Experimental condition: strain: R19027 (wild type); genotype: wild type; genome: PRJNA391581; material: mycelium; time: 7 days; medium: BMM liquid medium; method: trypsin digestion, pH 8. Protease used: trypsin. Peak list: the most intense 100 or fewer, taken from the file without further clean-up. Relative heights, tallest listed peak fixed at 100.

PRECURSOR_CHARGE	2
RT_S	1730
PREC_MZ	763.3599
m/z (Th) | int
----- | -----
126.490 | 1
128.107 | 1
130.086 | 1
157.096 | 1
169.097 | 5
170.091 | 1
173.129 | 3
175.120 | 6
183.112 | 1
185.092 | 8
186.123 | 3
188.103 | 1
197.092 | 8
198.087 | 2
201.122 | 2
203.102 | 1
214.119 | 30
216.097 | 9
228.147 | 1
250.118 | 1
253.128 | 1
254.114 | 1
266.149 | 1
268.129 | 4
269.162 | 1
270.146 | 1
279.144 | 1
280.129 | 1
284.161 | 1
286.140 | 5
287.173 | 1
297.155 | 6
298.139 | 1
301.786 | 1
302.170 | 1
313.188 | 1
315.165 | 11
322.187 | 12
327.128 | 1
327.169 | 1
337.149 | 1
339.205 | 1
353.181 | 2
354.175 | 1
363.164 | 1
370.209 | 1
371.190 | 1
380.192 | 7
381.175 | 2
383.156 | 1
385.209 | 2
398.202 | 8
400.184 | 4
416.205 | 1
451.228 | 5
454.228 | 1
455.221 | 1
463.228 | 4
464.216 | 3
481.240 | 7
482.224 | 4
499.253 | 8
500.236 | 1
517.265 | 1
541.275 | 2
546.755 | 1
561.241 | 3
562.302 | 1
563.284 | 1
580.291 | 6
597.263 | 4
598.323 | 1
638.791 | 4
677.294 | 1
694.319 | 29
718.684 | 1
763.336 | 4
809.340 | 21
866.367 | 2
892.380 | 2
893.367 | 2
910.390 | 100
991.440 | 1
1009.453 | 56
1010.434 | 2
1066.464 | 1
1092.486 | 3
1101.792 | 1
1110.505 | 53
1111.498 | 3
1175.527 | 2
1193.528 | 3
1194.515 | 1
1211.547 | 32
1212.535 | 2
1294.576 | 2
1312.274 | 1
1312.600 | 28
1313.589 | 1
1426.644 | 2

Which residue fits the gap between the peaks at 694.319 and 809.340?
Between the peaks lies a gap of 115.021, matching aspartate (D), for which the residue mass is 115.027.

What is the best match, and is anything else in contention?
{"VNTTTVTDNEEFR": "99%"}

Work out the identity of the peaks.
[(173.13, "internal-TV-CO"), (175.12, "y1+"), (183.11, "internal-TV-H2O"), (185.09, "internal-TT-H2O"), (186.12, "a2+"), (188.10, "internal-NT-CO"), (197.09, "b2-NH3+"), (198.09, "internal-NT-H2O"), (201.12, "internal-TV"), (203.10, "internal-TT"), (214.12, "b2+"), (216.10, "internal-NT"), (284.16, "internal-TTV-H2O"), (287.17, "a3+"), (297.16, "b3-H2O+"), (298.14, "b3-NH3+"), (302.17, "internal-TTV"), (315.17, "b3+"), (322.19, "y2+"), (398.20, "b4-H2O+"), (451.23, "y3+"), (499.25, "b5-H2O+"), (500.24, "b5-NH3+"), (517.27, "b5+"), (546.76, "y9-H2O++"), (598.32, "b6-H2O+"), (677.29, "y5-NH3+"), (694.32, "y5+"), (809.34, "y6+"), (892.38, "y7-H2O+"), (893.37, "y7-NH3+"), (910.39, "y7+"), (991.44, "y8-H2O+"), (1009.45, "y8+"), (1092.49, "y9-H2O+"), (1110.51, "y9+"), (1194.52, "y10-NH3+"), (1211.55, "y10+"), (1294.58, "y11-H2O+"), (1312.60, "y11+"), (1426.64, "y12+")]